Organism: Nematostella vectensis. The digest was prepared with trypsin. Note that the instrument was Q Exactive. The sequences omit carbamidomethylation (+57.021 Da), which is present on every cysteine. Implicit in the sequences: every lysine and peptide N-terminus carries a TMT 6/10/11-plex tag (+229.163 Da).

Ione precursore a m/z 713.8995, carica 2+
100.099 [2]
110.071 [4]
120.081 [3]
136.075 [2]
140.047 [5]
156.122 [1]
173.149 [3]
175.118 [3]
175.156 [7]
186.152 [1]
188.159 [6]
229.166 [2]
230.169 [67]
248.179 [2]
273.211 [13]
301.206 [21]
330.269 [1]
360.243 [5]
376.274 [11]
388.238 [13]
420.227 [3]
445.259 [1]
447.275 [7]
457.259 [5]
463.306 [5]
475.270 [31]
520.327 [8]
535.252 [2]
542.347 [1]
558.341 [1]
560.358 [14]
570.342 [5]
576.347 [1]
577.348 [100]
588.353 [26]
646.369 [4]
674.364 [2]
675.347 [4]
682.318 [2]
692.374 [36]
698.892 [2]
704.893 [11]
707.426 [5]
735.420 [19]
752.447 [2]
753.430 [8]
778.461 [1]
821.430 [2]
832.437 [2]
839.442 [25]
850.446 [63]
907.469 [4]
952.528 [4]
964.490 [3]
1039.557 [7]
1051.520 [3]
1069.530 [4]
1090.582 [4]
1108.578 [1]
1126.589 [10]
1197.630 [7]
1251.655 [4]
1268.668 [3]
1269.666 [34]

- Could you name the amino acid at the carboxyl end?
  K, that is, lysine.

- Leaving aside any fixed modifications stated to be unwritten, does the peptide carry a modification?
  Yes, it carries deamidation on N6.

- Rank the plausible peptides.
  ASSIFN[Deamidated]GGSK, near certain, 99%

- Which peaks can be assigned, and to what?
  - 577.348: y4
- 230.169: whole tag
- 850.446: b6
- 692.374: y5
- 475.270: b3
- 588.353: b4
- 839.442: y6
- 301.206: b1
- 735.420: b5
- 560.358: a4
- 273.211: a1
- 388.238: b2
- 376.274: y1
- 704.893: prec-H2O²⁺
- 1126.589: y9
- 520.327: y3
- 1039.557: y8
- 447.275: a3
- 570.342: b4-H2O
- 707.426: a5
- 360.243: a2
- 457.259: b3-H2O
- 463.306: y2
- 952.528: y7
- 907.469: b7
- 675.347: y5-NH3
- 1051.520: b9
- 420.227: y6²⁺
- 120.081: F immonium
- 964.490: b8
- 674.364: y5-H2O
- 832.437: b6-H2O
- 821.430: y6-H2O
- 1108.578: y9-H2O

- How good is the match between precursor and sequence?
  The computed m/z is 713.9007; the error is therefore -1.7 ppm.